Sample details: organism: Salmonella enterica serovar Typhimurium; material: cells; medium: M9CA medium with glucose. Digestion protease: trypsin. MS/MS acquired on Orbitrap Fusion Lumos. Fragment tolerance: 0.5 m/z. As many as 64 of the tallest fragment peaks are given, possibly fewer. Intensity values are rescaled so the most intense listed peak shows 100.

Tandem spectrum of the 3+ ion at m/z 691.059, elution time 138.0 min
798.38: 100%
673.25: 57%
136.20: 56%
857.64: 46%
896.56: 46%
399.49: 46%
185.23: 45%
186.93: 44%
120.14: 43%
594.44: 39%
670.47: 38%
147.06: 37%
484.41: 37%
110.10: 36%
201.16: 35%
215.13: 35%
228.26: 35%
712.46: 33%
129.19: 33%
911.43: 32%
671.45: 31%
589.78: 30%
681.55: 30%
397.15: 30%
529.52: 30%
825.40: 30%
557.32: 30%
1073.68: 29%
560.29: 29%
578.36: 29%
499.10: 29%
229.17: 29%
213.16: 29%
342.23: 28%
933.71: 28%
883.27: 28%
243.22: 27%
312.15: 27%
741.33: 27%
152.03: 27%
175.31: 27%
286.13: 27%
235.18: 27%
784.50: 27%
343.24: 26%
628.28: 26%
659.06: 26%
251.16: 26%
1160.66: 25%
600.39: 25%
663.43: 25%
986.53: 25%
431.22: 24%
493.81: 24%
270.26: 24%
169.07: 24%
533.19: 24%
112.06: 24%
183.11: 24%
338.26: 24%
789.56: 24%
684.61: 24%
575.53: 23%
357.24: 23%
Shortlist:
* TRGEILAGISSEEIELLIK 50%
* TRGEILAGISSEEIEILIK 50%
What each peak is (first sequence): y1 (147.06); y2-NH3 (243.22); y8(2+) (493.81); b5 (557.32); b13-H2O(2+) (663.43); b6 (670.47); b7 (741.33); b15-H2O(2+) (784.50); b8 (798.38); y7 (857.64); b9 (911.43); y8 (986.53); y9 (1073.68); y10 (1160.66)